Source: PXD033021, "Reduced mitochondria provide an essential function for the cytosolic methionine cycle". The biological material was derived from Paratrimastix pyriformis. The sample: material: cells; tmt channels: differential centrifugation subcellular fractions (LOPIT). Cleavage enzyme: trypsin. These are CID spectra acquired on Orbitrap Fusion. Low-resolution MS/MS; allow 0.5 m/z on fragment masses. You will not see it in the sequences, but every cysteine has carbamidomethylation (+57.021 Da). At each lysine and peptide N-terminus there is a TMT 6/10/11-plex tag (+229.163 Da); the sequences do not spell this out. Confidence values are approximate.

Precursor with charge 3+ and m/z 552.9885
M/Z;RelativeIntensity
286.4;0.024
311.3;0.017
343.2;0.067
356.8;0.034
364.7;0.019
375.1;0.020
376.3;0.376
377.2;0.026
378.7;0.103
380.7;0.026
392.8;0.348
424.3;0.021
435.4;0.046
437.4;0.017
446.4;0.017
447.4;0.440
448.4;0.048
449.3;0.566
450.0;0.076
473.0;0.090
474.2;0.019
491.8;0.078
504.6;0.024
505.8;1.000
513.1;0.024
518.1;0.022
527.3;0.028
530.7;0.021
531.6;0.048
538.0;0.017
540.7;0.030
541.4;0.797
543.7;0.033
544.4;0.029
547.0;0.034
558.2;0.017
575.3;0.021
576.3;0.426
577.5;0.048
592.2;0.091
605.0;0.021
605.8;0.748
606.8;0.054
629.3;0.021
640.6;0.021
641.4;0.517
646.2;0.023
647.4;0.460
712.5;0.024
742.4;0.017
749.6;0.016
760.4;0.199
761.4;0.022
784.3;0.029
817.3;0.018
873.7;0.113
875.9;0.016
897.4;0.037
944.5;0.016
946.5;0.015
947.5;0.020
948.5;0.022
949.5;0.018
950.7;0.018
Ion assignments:
376.3 → y1
447.4 → y2
576.3 → y3
647.4 → y4
760.4 → y5
380.7 → y5^2
873.7 → y6
424.3 → b2
343.2 → b4^2
784.3 → b5
392.8 → b5^2
897.4 → b6
449.3 → b6^2
505.8 → b7^2
541.4 → b8^2
605.8 → b9^2
641.4 → b10^2
377.2 → y1+i
448.4 → y2+i
577.5 → y3+i
761.4 → y5+i
Peptide candidates:
1. GHM(ox)NVLLAEAK | 0.99
Modifications: oxidation on M3 | Theoretical neutral mass: 1655.9435 Da | Mass error: +0.1 ppm | Explained intensity: 83% | Protein match: NAD(P) transhydrogenase, mitochondrial (PAPYR_8461, B0F474) | Residues whose order the peaks leave open: G1-H2, M3-N4